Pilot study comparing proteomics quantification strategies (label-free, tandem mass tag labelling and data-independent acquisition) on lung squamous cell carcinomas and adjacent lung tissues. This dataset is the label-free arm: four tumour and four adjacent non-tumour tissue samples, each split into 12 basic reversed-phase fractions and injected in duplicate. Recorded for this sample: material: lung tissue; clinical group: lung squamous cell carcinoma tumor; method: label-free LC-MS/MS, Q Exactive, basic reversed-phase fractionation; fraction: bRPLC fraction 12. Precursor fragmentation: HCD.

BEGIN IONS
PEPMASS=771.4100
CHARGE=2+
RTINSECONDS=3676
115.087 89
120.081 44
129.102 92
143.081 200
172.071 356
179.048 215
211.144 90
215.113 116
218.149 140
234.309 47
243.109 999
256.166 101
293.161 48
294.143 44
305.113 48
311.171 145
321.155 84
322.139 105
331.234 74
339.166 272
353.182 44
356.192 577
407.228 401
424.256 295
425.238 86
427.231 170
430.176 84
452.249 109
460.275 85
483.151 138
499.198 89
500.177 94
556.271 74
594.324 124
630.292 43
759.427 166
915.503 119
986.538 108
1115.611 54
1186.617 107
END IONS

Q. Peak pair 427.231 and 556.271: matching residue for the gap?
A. The spacing of 129.040 matches glutamate (E), whose residue mass is 129.043.

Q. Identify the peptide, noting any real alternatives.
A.
  [+43.0058]-AGALAEAGVGLEEIAK | high, 99%

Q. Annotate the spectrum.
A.
y1-H2O	129.102
b2	172.071
a3	215.113
y2	218.149
b3	243.109
internal ALA	256.166
y3	331.234
b4	356.192
b5	427.231
y4	460.275
b6	556.271
y7	759.427
y9	915.503
y10	986.538
y11	1115.611
y12	1186.617

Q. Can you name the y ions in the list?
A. y2, y3, y4, y7, y9, y10, y11 and y12.

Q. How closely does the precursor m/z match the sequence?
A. The error is -2.7 ppm relative to the theoretical m/z of 771.4121.